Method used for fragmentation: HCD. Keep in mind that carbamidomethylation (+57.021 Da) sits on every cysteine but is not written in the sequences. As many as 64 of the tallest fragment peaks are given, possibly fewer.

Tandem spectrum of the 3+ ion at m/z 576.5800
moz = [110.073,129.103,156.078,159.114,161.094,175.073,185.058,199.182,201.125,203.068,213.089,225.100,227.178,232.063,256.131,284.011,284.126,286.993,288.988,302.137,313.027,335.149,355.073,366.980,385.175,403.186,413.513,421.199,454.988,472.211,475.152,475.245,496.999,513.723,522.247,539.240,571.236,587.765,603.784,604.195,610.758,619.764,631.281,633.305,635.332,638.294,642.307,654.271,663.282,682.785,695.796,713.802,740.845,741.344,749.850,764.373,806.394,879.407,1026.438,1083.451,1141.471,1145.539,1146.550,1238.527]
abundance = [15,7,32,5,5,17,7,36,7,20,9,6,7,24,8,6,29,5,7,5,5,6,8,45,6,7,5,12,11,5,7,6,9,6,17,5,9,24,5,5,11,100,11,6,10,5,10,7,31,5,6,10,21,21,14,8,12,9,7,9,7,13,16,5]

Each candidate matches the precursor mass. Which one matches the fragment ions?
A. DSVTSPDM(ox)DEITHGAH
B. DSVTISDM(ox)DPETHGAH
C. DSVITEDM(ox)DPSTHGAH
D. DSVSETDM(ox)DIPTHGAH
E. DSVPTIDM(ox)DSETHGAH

Answer A: DSVTSPDM(ox)DEITHGAH. b and y ions matched to peaks: 17 for A, 8 for B, 6 for C, 6 for D and 6 for E.

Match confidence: 0.99
Peak annotations:
156.078,y1
421.199,y4
522.247,y5
635.332,y6
764.373,y7
879.407,y8
1026.438,y9
513.723,y9^2+
1141.471,y10
571.236,y10^2+
1238.527,y11
619.764,y11^2+
663.282,y12^2+
713.802,y13^2+
203.068,b2
302.137,b3
403.186,b4
539.240,y10-CH4SO^2+
587.765,y11-CH4SO^2+
610.758,y11-H2O^2+
631.281,y12-CH4SO^2+
654.271,y12-H2O^2+
185.058,b2-H2O
284.126,b3-H2O
385.175,b4-H2O
472.211,b5-H2O
175.073,a2
201.125,int(VT)
213.089,int(PD)
475.152,int(PDM(ox)D)
604.195,int(PDM(ox)DE)
110.073,immonium H